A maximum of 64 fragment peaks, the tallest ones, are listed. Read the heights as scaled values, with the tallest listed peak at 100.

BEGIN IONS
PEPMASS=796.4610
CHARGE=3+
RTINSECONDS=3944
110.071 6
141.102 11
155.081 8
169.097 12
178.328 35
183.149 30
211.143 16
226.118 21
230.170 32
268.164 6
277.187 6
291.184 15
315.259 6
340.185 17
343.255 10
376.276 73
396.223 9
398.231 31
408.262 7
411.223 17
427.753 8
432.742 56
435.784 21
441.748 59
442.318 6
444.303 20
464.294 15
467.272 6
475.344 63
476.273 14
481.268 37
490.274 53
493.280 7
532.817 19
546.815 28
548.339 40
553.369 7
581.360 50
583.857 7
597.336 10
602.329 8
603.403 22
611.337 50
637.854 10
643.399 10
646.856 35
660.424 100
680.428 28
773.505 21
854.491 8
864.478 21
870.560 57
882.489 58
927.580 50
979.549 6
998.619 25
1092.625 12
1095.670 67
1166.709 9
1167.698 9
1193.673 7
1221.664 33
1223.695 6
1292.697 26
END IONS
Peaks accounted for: y1 (376.28), y2 (475.34), y3 (603.40), y4 (660.42), y5 (773.51), y6 (870.56), y6 2+ (435.78), y7 (927.58), y7 2+ (464.29), y8 (998.62), y9 (1095.67), y9 2+ (548.34), y10 (1166.71), y10 2+ (583.86), b1 (343.26), b2 (444.30), b3 (581.36), b3 2+ (291.18), b4 (680.43), b5 2+ (398.23), b6 (882.49), b6 2+ (441.75), b7 (979.55), b7 2+ (490.27), b8 (1092.63), b8 2+ (546.82), b9 (1221.66), b9 2+ (611.34), b10 (1292.70), b10 2+ (646.86), b15 2+ (864.48), y4-NH3 (643.40), b6-H2O 2+ (432.74), b7-H2O 2+ (481.27), b9-H2O 2+ (602.33), b10-H2O 2+ (637.85), a1 (315.26), a3 (553.37), a6 (854.49), a9 (1193.67), internal AP-CO (141.10), internal GP (155.08), internal AP (169.10), internal PL-CO (183.15), internal PL (211.14), internal PAG (226.12), internal GPL (268.16), internal PLE (340.19), internal PLGQ (396.22), internal PLEA (411.22), internal PAGPLG (493.28), immonium H (110.07), whole tag (230.17)
First choice: [TMT6plex]-LTHVDSPLEAPAGPLGQVK[TMT6plex], near certain
Monoisotopic mass: 2386.3626 Da; Intensity explained: 92%; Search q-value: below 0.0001; Protein's organism: Homo sapiens

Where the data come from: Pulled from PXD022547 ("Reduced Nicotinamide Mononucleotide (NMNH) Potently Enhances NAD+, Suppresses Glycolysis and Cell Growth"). Sampled organism(s): Homo sapiens. Recorded for this sample: material: cultured cells. Digestion: trypsin. Precursors were fragmented using HCD; instrument: Orbitrap Fusion Lumos.